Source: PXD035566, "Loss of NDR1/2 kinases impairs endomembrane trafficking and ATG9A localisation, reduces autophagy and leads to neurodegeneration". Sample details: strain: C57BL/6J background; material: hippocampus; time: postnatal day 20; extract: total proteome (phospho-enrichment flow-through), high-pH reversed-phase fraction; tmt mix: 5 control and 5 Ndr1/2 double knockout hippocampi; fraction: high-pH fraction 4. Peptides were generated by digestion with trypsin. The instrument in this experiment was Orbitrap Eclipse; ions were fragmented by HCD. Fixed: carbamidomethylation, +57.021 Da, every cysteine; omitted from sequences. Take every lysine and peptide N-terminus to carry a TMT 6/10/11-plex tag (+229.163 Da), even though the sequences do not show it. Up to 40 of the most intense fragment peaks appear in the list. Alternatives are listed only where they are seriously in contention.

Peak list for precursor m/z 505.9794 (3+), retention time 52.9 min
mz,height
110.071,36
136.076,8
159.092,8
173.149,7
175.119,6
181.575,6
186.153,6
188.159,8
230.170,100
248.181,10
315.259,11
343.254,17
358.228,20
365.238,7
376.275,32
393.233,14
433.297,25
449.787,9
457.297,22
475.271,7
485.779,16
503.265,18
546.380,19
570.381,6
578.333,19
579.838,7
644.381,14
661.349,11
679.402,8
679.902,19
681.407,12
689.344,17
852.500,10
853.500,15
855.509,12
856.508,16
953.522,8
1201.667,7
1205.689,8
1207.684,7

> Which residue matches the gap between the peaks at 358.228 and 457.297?
The residue matching the gap of 99.069 is valine (V), residue mass 99.068.

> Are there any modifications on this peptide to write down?
Modifications to report: none.

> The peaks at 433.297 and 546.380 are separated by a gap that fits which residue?
The interval measures 113.083 and matches leucine or isoleucine (L/I), residue mass 113.084.

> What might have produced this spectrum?
* QVIREDLGK, 99%

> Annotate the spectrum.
{"230.170": "tag ion", "358.228": "b1", "376.275": "y1", "433.297": "y2", "457.297": "b2", "485.779": "b6²⁺", "546.380": "y3", "570.381": "b3", "644.381": "y4-NH3", "953.522": "b6-NH3"}

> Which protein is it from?
AarF domain-containing protein kinase 1 (Adck1, Q9D0L4), residues 132 to 140.